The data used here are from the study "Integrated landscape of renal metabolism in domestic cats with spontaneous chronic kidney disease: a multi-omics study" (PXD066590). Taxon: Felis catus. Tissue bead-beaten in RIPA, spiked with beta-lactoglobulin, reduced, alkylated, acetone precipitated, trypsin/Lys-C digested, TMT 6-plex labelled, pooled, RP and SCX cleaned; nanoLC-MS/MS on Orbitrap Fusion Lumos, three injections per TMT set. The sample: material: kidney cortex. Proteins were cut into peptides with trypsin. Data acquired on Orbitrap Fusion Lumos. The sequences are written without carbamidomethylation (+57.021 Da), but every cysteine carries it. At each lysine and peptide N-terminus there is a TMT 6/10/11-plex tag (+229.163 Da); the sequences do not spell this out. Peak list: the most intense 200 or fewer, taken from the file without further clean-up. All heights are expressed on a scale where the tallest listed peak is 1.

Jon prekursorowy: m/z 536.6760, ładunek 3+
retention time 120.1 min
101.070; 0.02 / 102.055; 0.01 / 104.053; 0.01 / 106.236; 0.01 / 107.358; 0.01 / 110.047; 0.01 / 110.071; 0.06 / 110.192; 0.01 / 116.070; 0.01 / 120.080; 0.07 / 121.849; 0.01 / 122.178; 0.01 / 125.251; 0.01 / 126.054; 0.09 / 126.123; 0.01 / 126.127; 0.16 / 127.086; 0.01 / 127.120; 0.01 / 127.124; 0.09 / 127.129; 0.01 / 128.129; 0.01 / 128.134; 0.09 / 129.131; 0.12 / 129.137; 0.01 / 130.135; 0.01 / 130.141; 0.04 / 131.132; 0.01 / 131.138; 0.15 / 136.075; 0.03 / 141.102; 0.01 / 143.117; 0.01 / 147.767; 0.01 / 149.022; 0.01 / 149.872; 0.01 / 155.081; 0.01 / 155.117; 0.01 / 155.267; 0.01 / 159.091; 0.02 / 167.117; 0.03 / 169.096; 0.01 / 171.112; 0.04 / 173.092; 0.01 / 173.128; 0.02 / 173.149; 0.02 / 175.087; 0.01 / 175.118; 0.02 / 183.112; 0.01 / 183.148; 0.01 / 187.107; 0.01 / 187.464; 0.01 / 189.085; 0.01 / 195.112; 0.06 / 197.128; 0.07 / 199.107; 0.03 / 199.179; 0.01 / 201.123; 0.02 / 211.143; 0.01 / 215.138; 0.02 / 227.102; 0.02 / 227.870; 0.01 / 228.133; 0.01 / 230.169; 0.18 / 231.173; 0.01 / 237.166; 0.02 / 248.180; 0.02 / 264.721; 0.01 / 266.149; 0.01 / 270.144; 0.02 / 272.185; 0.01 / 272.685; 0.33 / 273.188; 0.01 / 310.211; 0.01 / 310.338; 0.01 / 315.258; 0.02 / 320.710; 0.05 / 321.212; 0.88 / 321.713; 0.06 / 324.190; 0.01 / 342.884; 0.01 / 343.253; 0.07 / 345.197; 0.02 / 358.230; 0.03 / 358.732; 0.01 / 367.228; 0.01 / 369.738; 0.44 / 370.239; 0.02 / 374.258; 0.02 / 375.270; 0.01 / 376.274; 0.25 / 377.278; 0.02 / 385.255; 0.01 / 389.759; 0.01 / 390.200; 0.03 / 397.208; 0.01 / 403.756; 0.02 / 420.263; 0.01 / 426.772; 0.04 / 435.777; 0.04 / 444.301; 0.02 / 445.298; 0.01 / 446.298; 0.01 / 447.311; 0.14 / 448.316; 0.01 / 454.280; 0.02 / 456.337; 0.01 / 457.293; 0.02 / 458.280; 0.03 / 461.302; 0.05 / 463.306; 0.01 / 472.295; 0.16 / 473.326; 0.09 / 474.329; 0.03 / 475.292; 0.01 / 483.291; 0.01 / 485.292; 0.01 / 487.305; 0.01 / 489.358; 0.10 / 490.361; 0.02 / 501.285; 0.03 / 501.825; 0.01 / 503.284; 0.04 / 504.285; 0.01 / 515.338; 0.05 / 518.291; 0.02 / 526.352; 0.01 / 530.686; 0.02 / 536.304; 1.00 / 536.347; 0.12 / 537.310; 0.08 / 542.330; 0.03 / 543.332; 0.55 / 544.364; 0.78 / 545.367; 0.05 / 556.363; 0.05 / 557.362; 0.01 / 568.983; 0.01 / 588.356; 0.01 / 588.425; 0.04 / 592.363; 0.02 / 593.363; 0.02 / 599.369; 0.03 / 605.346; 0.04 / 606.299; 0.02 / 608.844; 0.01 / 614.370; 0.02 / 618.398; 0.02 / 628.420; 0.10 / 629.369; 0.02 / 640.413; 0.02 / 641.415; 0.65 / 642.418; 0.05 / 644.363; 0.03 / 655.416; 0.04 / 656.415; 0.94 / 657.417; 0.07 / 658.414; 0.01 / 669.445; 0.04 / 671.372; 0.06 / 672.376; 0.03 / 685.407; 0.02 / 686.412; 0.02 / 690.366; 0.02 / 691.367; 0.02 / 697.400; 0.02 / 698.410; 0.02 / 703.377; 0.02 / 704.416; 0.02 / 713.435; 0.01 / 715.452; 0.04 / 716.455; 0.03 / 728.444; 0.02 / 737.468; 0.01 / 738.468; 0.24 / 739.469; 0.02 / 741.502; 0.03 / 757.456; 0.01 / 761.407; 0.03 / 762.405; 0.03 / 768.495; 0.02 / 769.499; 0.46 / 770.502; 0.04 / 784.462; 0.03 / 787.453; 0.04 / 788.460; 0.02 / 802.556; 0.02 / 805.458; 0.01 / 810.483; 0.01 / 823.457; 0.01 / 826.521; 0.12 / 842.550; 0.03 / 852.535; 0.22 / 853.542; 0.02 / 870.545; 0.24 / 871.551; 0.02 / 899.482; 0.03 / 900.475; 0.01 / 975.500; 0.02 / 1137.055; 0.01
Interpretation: LEAIITPPPAK
Probability correct: 99%
Modifications: only the fixed ones; Elemental formula: C70[13C]8H132N14[15N]2O19; Bonds covered: 10 of 10; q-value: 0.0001
Identified fragments: 102.055 Imm-E | 126.123 tag reporter | 126.127 tag reporter | 127.120 tag reporter | 127.124 tag reporter | 127.129 tag reporter | 128.129 tag reporter | 128.134 tag reporter | 129.131 tag reporter | 129.137 tag reporter | 130.135 tag reporter | 130.141 tag reporter | 131.132 tag reporter | 131.138 tag reporter | 141.102 int(PA-CO) | 167.117 int(PP-CO) | 169.096 int(PA) | 171.112 int(TP-CO) | 195.112 int(PP) | 197.128 int(IT-H2O) | 199.107 int(TP) | 215.138 int(IT) | 230.169 whole tag | 231.173 whole tag isotope | 266.149 int(PPA) | 272.685 y3++ | 273.188 y3++ isotope | 315.258 a1+ | 321.212 y4++ | 321.713 y4++ isotope | 343.253 b1+ | 369.738 y5++ | 370.239 y5++ isotope | 376.274 y1+ | 377.278 y1+ isotope | 420.263 y6++ | 444.301 a2+ | 447.311 y2+ | 448.316 y2+ isotope | 454.280 b2-H2O+ | 472.295 b2+ | 515.338 a3+ | 526.352 y3-H2O+ | 543.332 b3+ | 544.364 y3+ | 545.367 y3+ isotope | 628.420 a4+ | 641.415 y4+ | 642.418 y4+ isotope | 656.415 b4+ | 657.417 b4+ isotope | 738.468 y5+ | 739.469 y5+ isotope | 741.502 a5+ | 769.499 b5+ | 770.502 b5+ isotope | 842.550 a6+ | 852.535 b6-H2O+ | 853.542 b6-H2O+ isotope | 870.545 b6+ | 871.551 b6+ isotope